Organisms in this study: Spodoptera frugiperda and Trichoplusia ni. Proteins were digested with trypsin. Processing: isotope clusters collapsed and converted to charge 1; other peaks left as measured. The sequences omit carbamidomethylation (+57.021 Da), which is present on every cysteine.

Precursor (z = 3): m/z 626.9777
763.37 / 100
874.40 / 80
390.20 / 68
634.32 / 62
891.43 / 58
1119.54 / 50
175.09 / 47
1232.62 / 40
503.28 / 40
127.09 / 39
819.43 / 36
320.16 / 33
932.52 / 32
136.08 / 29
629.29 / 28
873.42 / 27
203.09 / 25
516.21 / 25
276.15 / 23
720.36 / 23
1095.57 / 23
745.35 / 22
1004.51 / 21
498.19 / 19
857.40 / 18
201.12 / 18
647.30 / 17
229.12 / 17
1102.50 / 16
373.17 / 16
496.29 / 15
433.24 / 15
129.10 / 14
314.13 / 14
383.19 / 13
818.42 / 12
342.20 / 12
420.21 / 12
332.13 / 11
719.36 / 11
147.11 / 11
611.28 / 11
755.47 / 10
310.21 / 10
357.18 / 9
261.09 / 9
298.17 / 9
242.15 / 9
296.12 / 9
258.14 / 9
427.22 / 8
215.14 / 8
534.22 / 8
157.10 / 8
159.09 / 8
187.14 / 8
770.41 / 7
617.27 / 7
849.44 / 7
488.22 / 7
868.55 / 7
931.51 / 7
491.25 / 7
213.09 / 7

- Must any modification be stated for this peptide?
  No, nothing to report.

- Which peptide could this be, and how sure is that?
  - AMETTILDLQEMINEK, 99%

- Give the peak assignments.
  {"y1-H2O": 129.10, "y1": 147.11, "a2": 175.09, "int. TI-CO": 187.14, "int. LD-CO": 201.12, "b2": 203.09, "int. TI": 215.14, "int. LD": 229.12, "int. LQ": 242.15, "y2-H2O": 258.14, "int. ME": 261.09, "y2": 276.15, "b3": 332.13, "int. ILD": 342.20, "int. DLQ": 357.18, "y3-NH3": 373.17, "y3": 390.20, "int. EMIN": 488.22, "y4": 503.28, "b5-H2O": 516.21, "b5": 534.22, "b6-H2O": 629.29, "y5": 634.32, "b6": 647.30, "y6-H2O": 745.35, "y6": 763.37, "b8-H2O": 857.40, "y7-H2O": 873.42, "y7-NH3": 874.40, "y7": 891.43, "y8": 1004.51, "y9-NH3": 1102.50, "y9": 1119.54, "y10": 1232.62}

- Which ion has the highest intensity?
  m/z 763.37 is y6: the last 6 residues (EMINEK), charge 1+.

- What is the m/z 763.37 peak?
  The peak at m/z 763.37 belongs to y6, i.e. the last 6 residues (EMINEK), charge 1+.

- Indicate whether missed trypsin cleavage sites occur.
  None present.

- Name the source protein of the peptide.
  Protein lava lamp-like (LOC118263635, A0A9R0CWJ0, Spodoptera frugiperda), residues 209 to 224 (other genes whose proteins hold it: 2).